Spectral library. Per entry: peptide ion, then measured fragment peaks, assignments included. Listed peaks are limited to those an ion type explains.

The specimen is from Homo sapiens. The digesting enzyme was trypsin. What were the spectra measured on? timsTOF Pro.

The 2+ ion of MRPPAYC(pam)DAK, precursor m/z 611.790
271.124 [190](b2-NH3+) 288.148 [153](b2+) 507.225 [166](y4+)
553.294 [272](b5+) 602.789 [80](precursor-H2O++) 688.367 [148](a6+)
716.359 [368](b6+) 838.385 [79](y7+) 890.401 [126](b7+)
935.431 [613](y8+) 1005.425 [1000](b8+) 1076.472 [108](b9+)
Match confidence: 99%

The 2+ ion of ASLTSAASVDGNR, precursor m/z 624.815
254.152 [89](b3-H2O+) 346.185 [189](y3+) 355.199 [75](b4-H2O+)
373.209 [134](b4+) 442.230 [63](b5-H2O+) 461.208 [179](y4+)
489.238 [78](y10++) 513.268 [149](b6-H2O+) 560.279 [199](y5+)
615.811 [83](precursor-H2O++) 647.313 [710](y6+) 718.347 [1000](y7+)
789.387 [682](y8+) 858.415 [82](y9-H2O+) 876.416 [873](y9+)
977.466 [582](y10+) 1090.549 [120](y11+)
Match confidence: 99%